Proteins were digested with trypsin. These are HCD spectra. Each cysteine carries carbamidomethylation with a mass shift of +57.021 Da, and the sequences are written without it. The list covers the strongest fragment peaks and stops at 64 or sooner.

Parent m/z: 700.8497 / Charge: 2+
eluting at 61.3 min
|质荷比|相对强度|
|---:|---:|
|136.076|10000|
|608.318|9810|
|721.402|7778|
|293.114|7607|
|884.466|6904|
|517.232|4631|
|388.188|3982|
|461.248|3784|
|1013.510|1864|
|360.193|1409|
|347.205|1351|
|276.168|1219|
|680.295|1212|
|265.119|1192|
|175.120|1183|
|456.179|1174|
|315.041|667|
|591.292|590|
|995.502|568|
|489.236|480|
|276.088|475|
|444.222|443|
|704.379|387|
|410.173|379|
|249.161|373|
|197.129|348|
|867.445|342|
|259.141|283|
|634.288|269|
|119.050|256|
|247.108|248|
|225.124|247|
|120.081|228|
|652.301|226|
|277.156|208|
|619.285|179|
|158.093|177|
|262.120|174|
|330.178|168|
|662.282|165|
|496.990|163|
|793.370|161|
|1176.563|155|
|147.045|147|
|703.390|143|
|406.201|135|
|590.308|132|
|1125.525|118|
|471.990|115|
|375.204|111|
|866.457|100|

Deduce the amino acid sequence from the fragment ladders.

For the precursor at m/z 700.8497 in charge state 2+, the neutral mass is 1399.685 Da.

y ladder as read from the C-terminus, with water plus a proton (19.018) as the base:
y1 175.120: +156.102 = R
y2 276.168: +101.048 = T
y3 347.205: +71.037 = A
y4 461.248: +114.043 = N
y5 608.318: +147.070 = F
y6 721.402: +113.084 = L/I
y7 884.466: +163.064 = Y
y8 1013.510: +129.044 = E
y9 1176.563: +163.053 = Y
From the last y ion to the whole peptide (MH+): 224.13 = a stretch that the mass alone does not identify

We read the b series from the N-terminus, starting from a proton (1.007):
b 225.124: +224.117 = a stretch that the mass alone does not identify
b 388.188: +163.064 = Y
b 517.232: +129.044 = E
b 680.295: +163.063 = Y
b 1125.525: +445.230 = a stretch that the mass alone does not identify
Delta mass, final b ion to full peptide (MH+ minus water): 257.16 = a gap (could be E + K, or R + T, in either order)

From these steps alone: <gap 224.117>YEYLFNATR. L = Leu or Ile.

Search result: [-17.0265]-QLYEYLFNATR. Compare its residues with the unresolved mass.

[-17.0265]-QL accounts for the 224.117 gap (calc. 224.116).
The peptide's calculated mass is 1399.677 Da.

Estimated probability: 99%
Interpreted peaks: immonium F 120.081; immonium Y 136.076; y1-NH3 158.093; y1 175.120; a2 197.129; b2 225.124; int(LY-CO) 249.161; y2-NH3 259.141; int(FN) 262.120; int(YE-CO) 265.119; y2 276.168; int(LY) 277.156; int(YE) 293.114; y3-NH3 330.178; y3 347.205; a3 360.193; int(LFN) 375.204; b3 388.188; int(LYE) 406.201; y4-NH3 444.222; int(YEY) 456.179; y4 461.248; a4 489.236; b4 517.232; y5-H2O 590.308; y5-NH3 591.292; y5 608.318; a5 652.301; b5-H2O 662.282; b5 680.295; y6-H2O 703.390; y6-NH3 704.379; y6 721.402; y7-H2O 866.457; y7-NH3 867.445; y7 884.466; y8-H2O 995.502; y8 1013.510; b9 1125.525; y9 1176.563